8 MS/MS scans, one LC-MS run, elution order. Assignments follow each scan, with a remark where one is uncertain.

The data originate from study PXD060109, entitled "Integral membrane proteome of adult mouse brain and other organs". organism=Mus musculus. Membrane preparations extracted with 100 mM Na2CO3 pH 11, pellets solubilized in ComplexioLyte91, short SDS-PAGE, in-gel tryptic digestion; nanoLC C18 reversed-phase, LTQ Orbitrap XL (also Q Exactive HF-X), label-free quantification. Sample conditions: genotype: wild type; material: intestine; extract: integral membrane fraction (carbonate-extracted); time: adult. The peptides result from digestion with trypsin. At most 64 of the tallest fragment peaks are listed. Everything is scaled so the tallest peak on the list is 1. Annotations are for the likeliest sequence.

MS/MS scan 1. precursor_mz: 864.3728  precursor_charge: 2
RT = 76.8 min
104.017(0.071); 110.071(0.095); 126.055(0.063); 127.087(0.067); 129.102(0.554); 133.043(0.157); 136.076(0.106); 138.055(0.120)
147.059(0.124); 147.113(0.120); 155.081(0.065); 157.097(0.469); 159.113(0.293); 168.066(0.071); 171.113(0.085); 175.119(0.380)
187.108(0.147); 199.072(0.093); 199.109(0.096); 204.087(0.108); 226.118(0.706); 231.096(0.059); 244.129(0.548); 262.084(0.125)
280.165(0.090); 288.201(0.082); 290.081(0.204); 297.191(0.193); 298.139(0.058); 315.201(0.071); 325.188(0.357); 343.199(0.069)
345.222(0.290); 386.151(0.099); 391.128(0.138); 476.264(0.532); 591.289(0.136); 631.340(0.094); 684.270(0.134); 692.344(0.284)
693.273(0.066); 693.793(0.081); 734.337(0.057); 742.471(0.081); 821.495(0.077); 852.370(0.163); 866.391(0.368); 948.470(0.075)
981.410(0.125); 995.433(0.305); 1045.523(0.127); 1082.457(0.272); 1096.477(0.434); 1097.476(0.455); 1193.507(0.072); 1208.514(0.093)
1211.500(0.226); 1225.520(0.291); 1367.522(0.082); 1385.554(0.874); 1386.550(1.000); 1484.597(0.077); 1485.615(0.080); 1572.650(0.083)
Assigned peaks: 175.12: y1 +R; 288.20: y2 +L; 345.22: y3 +G; 476.26: y4 +M; 591.29: y5 +D; 692.34: y6 +T; 866.39: y7 +C[+71.0371]; 995.43: y8 +E; 1096.48: y9 +T; 1225.52: y10 +E; 1385.55: y11 +C[+57.0215]; 693.27: y11++; 1484.60: y12 +V; 157.10: b2 +GV; 244.13: b3 +S; 343.20: b4 +V; 1208.51: y10-NH3; 1367.52: y11-H2O; 684.27: y11-H2O++; 226.12: b3-H2O; 325.19: b4-H2O; 129.10: a2; 315.20: a4; 159.11: VS-CO internal; 171.11: GL internal; 187.11: VS internal; 231.10: ET internal; 262.08: C[+57.0215]E-CO internal; 290.08: C[+57.0215]E internal; 391.13: C[+57.0215]ET internal; 133.04: imm C(cam); 1097.48: y9 isotope; 1386.55: y11 isotope
Rank 1: GVSVC[+57.0215]ETEC[+71.0371]TDMGLR
Confidence in the match: 0.90
Next best: n/a
Precursor error: -0.8 ppm | Backbone bonds with an ion: 13 of 14 | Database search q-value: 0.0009 | Species: Mus musculus

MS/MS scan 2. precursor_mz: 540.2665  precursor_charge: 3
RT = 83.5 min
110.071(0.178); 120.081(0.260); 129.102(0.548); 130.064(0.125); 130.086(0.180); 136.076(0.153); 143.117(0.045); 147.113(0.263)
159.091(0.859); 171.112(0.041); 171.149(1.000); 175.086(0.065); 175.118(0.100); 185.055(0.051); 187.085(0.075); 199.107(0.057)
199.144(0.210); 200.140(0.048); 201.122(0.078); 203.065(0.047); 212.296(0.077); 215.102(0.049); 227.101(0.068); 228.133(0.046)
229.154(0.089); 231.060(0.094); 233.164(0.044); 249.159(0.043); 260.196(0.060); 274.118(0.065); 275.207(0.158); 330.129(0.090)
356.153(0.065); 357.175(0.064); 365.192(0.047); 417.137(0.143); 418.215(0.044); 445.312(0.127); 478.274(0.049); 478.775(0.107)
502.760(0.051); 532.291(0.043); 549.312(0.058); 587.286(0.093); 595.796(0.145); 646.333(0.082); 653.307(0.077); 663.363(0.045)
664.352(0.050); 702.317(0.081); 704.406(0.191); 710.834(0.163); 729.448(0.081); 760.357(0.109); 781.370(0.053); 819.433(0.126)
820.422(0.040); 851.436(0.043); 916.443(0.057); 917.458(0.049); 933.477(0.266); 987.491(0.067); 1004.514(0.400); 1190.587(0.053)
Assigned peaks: 147.11: y1 +K; 275.21: y2 +K; 445.31: y4 +GL; 704.41: y6 +GW[+15.9949]; 819.43: y7 +D; 933.48: y8 +N; 1004.51: y9 +A; 502.76: y9++; 1190.59: y10 +W; 595.80: y10++; 653.31: y11++ +D; 760.36: y13++ +VD; 199.14: b2 +VV; 129.10: y1-H2O; 130.09: y1-NH3; 916.44: y8-NH3; 987.49: y9-NH3; 587.29: y10-NH3++; 702.32: y12-NH3++; 171.15: a2; 143.12: GL-CO internal; 171.11: GL internal; 203.07: DD-CO internal; 215.10: VD internal; 231.06: DD internal; 330.13: VDD internal; 417.14: DDW internal; 159.09: imm W
Rank 1: VVDDWANDGW[+15.9949]GLKK
Confidence in the match: 0.75
Next best: n/a

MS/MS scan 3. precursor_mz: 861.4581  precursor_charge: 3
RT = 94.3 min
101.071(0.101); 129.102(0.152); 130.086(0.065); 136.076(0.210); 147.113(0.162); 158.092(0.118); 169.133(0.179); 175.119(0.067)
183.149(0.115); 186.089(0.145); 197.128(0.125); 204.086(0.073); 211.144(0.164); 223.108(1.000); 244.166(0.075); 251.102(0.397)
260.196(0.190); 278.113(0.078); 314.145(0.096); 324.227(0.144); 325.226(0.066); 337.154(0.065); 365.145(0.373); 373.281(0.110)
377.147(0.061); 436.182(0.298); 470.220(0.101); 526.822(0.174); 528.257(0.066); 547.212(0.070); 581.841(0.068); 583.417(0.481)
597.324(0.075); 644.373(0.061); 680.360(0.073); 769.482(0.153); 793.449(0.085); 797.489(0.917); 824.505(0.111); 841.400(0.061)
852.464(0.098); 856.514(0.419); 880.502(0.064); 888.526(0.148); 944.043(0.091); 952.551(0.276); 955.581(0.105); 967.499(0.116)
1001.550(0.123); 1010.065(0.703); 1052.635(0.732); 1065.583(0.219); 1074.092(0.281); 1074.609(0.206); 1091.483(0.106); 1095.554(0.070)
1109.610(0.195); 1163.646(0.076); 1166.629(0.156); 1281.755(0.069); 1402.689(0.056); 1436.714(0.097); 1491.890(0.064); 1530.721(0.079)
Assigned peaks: 147.11: y1 +K; 260.20: y2 +L; 373.28: y3 +L; 583.42: y5 +PL; 769.48: y7 +GE; 856.51: y8 +S; 955.58: y9 +V; 1052.64: y10 +P; 526.82: y10++; 1491.89: y14; 888.53: y16++ +QR; 952.55: y17++ +Q; 1010.07: y18++ +N[+0.9840]; 1074.09: y19++ +Q; 1109.61: y20++ +A; 1166.63: y21++ +N; 251.10: b2 +SY; 365.15: b3 +N; 436.18: b4 +A; 1091.48: b9; 1530.72: b13; 129.10: y1-H2O; 130.09: y1-NH3; 581.84: y11-H2O++; 944.04: y17-NH3++; 1001.55: y18-NH3++; 1065.58: y19-NH3++; 547.21: b5-NH3; 223.11: a2; 337.15: a3; 158.09: NA-CO internal; 169.13: PV-CO internal; 183.15: PL-CO internal; 186.09: NA internal; 197.13: PV internal; 211.14: PL internal; 278.11: YN internal; 314.15: NAQ internal; 324.23: PLL internal; 470.22: PVSGE internal; 101.07: imm Q; 136.08: imm Y
Rank 1: SYNAQN[+0.9840]QQRPLTQPVSGEPLLLK
Confidence in the match: 0.95
Next best: n/a
Precursor error: +1.0 ppm | Backbone bonds with an ion: 15 of 22 | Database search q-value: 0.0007 | Species: Mus musculus

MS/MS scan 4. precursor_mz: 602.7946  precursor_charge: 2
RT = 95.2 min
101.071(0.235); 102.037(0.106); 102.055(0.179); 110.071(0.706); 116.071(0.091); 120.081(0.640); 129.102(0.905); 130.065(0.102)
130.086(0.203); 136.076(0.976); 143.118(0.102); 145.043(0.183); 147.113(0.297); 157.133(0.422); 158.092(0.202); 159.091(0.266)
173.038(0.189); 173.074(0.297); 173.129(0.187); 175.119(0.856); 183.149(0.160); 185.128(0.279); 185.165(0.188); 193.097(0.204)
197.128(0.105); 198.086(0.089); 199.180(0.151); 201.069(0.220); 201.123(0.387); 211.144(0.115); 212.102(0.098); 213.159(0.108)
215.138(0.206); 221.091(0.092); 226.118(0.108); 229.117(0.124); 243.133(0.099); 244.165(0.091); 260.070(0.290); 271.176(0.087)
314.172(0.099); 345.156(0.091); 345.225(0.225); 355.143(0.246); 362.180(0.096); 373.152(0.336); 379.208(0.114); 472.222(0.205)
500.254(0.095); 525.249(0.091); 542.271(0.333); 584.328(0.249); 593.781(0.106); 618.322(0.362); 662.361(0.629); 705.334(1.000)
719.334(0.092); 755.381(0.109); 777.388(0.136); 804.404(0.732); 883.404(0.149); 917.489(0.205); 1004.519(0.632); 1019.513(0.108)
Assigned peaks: no ion series assigned
Rank 1: not identified

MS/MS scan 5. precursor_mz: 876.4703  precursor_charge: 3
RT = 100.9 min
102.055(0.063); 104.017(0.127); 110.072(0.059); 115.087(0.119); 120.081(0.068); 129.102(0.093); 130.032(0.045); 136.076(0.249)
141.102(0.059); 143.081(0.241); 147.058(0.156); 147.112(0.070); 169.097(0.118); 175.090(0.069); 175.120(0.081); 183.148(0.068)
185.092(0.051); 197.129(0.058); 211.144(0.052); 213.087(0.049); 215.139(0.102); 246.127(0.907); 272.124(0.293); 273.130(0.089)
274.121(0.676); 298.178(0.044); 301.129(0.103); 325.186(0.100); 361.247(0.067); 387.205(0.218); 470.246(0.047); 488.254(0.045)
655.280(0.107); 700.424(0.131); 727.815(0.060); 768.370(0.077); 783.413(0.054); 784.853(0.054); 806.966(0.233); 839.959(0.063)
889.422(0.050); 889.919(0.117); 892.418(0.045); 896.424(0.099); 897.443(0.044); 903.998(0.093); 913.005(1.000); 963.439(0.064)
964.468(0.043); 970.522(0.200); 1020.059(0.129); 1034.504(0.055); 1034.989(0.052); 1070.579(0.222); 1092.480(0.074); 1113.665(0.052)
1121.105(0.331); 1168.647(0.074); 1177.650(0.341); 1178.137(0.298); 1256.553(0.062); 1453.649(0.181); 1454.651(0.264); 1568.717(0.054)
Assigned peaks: 147.11: y1 +K; 361.25: y3 +TL; 700.42: y6 +PLE; 1113.67: y9 +RKE; 806.97: y14++; 913.01: y16++ +PD; 970.52: y17++ +D; 1020.06: y18++ +V; 1070.58: y19++ +T; 1121.11: y20++ +T; 1177.65: y21++ +L; 274.12: b2 +C[+71.0371]V; 387.21: b3 +L; 488.25: b4 +T; 129.10: y1-H2O; 904.00: y16-H2O++; 1168.65: y21-H2O++; 470.25: b4-H2O; 147.06: a1; 246.13: a2; 183.15: PL-CO internal; 185.09: DP-CO internal; 197.13: LT-H2O internal; 211.14: PL internal; 213.09: DP internal; 215.14: LT internal; 102.06: imm E
Rank 1: C[+71.0371]VLTTVDPDTGIIDRKEPLETLK
Confidence in the match: 0.70
Next best: n/a

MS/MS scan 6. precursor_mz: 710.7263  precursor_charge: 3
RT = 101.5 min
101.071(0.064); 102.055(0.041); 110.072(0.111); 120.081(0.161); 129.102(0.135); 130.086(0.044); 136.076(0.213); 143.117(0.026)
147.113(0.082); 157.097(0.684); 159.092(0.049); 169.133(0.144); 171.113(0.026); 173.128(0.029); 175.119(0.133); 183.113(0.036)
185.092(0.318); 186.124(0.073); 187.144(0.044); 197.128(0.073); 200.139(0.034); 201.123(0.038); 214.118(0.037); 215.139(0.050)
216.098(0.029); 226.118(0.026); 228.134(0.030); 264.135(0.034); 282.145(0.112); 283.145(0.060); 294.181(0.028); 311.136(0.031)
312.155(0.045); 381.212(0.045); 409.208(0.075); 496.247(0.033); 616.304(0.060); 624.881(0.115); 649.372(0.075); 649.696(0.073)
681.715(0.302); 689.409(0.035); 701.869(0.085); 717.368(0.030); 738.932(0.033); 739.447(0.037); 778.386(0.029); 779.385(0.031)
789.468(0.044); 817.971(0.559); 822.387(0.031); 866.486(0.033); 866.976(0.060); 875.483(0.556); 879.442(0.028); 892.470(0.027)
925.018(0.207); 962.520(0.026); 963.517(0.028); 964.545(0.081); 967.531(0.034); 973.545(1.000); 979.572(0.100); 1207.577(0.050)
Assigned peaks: 175.12: y1 +R; 979.57: y9; 624.88: y11++ +LR; 738.93: y13++ +VE; 789.47: y14++ +T; 817.97: y15++ +G; 875.48: y16++ +N[+0.9840]; 925.02: y17++ +V; 973.55: y18++ +P; 681.72: y19+++ +P; 185.09: b2 +SP; 282.15: b3 +P; 381.21: b4 +V; 866.49: y16-H2O++; 866.98: y16-NH3++; 964.55: y18-H2O++; 264.14: b3-H2O; 157.10: a2; 169.13: PV-CO internal; 173.13: TV-CO internal; 183.11: TV-H2O internal; 186.12: NV-CO internal; 197.13: PV internal; 200.14: QV-CO internal; 201.12: TV internal; 214.12: NV internal; 228.13: QV internal; 294.18: PPV internal; 312.16: PVN[+0.9840] internal; 409.21: PPVN[+0.9840] internal; 101.07: imm Q; 102.06: imm E
Rank 1: SPPVN[+0.9840]GTVELRPPNVGQVLR
Confidence in the match: 0.99
Next best: n/a
Precursor error: -1.0 ppm | Backbone bonds with an ion: 10 of 19 | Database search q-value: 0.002 | Species: Mus musculus

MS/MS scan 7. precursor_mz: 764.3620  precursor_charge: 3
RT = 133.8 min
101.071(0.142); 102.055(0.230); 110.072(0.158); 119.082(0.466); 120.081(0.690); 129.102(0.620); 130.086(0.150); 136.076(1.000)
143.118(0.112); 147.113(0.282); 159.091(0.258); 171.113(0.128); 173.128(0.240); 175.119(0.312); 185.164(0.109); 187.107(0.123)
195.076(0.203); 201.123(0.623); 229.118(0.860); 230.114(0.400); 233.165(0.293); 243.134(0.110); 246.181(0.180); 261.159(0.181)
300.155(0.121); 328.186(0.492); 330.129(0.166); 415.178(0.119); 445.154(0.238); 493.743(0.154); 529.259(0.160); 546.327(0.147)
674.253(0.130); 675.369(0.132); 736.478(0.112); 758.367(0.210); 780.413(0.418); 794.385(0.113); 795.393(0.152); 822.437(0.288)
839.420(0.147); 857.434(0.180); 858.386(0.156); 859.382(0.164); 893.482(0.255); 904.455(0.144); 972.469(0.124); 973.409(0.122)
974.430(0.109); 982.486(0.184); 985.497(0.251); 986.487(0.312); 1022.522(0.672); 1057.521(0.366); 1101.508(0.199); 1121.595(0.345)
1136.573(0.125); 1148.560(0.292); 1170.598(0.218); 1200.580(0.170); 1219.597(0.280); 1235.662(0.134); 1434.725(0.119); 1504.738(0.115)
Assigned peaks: 147.11: y1 +K; 246.18: y2 +V; 546.33: y4 +K[+57.0215]D; 675.37: y5 +E; 822.44: y6 +F; 985.50: y7 +Y; 1148.56: y8 +Y; 1219.60: y9 +A; 1504.74: y12 +ADV; 230.11: b2 +TQ; 674.25: b6; 858.39: b8 +IA; 973.41: b9 +D; 129.10: y1-H2O; 130.09: y1-NH3; 758.37: precursor-H2O+++; 300.16: DIA internal; 328.19: VDI internal; 330.13: DDV internal; 445.15: DDVD internal; 529.26: EK[+57.0215]DV internal; 101.07: imm Q; 102.06: imm E; 120.08: imm F; 136.08: imm Y; 859.38: b8 isotope
Rank 1: TQDDVDIADVAYYFEK[+57.0215]DVK
Confidence in the match: 0.70
Next best: TQDDVDIADVAYYFEKD[+57.0215]VK [0.05]
The site of the modification is ambiguous.

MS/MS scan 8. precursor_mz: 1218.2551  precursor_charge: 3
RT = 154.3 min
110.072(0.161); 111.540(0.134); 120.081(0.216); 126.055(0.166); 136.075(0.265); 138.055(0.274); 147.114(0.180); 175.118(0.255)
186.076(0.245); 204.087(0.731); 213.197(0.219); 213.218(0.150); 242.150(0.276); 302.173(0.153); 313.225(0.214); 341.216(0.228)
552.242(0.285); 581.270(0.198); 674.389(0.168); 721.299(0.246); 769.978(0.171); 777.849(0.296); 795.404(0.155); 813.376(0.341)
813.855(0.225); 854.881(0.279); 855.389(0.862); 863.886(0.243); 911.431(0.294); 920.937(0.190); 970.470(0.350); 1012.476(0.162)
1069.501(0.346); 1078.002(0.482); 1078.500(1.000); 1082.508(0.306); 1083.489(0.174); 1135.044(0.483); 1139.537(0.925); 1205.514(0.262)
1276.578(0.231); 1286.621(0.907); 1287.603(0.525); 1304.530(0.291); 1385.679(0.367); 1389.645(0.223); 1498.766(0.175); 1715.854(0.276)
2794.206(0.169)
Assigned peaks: 175.12: y1 +R; 581.27: y5; 795.40: y7 +TL; 1082.51: y10 +GTE; 1139.54: y11 +G; 1286.62: y12 +F; 1385.68: y13 +V; 1498.77: y14 +L; 552.24: b5; 1304.53: b11; 721.30: b12++ +H; 777.85: b13++ +L; 813.38: b14++ +A; 863.89: b15++ +T; 1078.00: b19++; 854.88: b15-H2O++; 855.39: b15-NH3++; 911.43: b16-H2O++; 1069.50: b19-NH3++; 302.17: TLS internal; 110.07: imm H; 120.08: imm F; 136.08: imm Y; 1078.50: b19++ isotope
Rank 1: N[+0.9840]GIEHMDYTIEHLATLVTDLVFGGTETLSSTMR
Confidence in the match: 0.80
Next best: n/a